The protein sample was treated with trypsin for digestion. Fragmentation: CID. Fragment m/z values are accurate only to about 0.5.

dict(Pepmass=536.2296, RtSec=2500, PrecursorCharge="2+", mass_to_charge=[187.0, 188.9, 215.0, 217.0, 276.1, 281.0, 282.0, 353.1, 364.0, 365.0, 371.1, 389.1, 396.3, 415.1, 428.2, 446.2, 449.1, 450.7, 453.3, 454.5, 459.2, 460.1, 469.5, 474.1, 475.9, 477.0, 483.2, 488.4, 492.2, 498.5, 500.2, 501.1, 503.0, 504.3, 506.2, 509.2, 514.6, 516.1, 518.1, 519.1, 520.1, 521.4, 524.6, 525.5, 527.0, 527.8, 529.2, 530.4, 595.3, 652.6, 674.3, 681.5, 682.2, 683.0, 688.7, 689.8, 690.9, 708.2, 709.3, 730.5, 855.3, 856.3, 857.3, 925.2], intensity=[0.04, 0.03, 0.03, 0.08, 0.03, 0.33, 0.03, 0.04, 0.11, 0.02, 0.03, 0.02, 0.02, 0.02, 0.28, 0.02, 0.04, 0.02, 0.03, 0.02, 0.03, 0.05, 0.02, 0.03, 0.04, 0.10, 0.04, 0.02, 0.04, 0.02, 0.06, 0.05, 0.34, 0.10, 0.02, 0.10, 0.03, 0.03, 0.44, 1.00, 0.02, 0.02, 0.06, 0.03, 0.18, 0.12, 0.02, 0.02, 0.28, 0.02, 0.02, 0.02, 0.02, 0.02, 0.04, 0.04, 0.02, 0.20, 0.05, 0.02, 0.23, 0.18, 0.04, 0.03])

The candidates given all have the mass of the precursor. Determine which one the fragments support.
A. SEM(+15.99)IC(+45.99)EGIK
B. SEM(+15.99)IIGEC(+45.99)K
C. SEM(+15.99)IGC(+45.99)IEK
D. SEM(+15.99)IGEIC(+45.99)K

Answer C: SEM(+15.99)IGC(+45.99)IEK.

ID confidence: 99%
Fragment ions: 188.9 is a2, 217.0 is b2, 276.1 is y2, 364.0 is b3, 365.0 is b3 iso1, 371.1 is y3-H2O, 389.1 is y3, 428.2 is y7++, 459.2 is b4-H2O, 477.0 is b4, 506.2 is a5, 516.1 is b5-H2O, 527.0 is precursor-H2O++, 595.3 is y5, 683.0 is b6, 708.2 is y6, 709.3 is y6 iso1, 855.3 is y7, 925.2 is b8